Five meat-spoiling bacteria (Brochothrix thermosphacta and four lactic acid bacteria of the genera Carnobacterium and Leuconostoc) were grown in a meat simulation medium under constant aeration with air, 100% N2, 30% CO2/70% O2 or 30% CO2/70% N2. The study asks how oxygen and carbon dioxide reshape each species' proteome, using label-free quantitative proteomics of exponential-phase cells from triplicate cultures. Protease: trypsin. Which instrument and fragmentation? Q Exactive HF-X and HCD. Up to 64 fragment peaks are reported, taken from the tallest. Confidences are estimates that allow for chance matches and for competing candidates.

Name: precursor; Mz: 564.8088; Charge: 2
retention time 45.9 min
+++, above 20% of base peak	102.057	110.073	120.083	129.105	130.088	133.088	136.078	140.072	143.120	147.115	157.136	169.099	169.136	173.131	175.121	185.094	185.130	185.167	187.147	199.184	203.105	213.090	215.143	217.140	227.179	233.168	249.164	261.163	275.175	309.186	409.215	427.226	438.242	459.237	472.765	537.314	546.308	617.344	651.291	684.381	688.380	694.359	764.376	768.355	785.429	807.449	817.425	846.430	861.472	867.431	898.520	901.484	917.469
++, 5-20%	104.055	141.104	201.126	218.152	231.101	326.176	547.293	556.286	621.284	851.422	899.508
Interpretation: ETLTFVYGAK
Certainty: 99%
Close rivals: none
Modifications: none
Theoretical neutral mass: 1127.5863 Da
Error: +14.8 ppm
Bonds covered: 8 of 9
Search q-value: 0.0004
From protein: DUF488 domain-containing protein (CKN69_05460, A0A4R9CI11)
Taxon: Carnobacterium divergens
Observed mass: 1127.603 Da
Order taken from the database: E1-T2
Identified fragments:
147.115  y1
218.152  y2
275.175  y3
438.242  y4
537.314  y5
684.381  y6
785.429  y7
898.520  y8
231.101  b2
129.105  y1-18
130.088  y1-17
201.126  y2-17
213.090  b2-18
326.176  b3-18
427.226  b4-18
102.057  a1
203.105  a2
556.286  precursor-17^2
120.083  imm(F)
136.078  imm(Y)
Probably mixed in: VTHIENLAEAASNIGR/3 at m/z 565.64, with y1 175.121, y5 546.308, y6 617.344, y7 688.380, b6 694.359, b7 807.449, y8 817.425